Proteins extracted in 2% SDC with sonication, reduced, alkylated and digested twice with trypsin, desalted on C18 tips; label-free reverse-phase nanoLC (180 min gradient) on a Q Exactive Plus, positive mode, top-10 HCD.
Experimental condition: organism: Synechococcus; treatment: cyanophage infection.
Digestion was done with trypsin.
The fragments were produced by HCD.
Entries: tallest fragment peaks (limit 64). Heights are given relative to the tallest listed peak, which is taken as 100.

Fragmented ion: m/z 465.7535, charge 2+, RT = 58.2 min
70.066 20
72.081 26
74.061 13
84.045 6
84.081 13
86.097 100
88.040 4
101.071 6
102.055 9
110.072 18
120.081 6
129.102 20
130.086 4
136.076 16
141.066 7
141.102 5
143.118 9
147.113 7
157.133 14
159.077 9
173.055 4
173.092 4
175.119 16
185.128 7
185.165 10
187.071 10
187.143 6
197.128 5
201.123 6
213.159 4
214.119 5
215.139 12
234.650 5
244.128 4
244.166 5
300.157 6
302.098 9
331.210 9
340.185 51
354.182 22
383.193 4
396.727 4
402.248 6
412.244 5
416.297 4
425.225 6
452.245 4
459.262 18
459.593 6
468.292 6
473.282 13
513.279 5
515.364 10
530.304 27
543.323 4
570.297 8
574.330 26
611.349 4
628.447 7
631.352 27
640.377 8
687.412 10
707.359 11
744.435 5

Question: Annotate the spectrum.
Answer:
175.119	y1 +R
331.210	y3 +GV
459.262	y4 +Q
530.304	y5 +A
631.352	y6 +T
744.435	y7 +L
187.071	b2 +AD
300.157	b3 +L
513.279	y5-NH3
383.193	b4-H2O
159.077	a2
72.081	immonium V
74.061	immonium T
84.045	immonium Q-NH3
86.097	immonium L/I
88.040	immonium D
101.071	immonium Q

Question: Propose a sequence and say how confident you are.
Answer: ADLTAQGVR
Assignment confidence: secure, 99%
Alternative assignments: none
Looks chimeric with: LRQDGHLTAAVGR [z=3] - y4 402.248, y5 473.282, b5 570.297, y6 574.330, y7 687.412, b6 707.359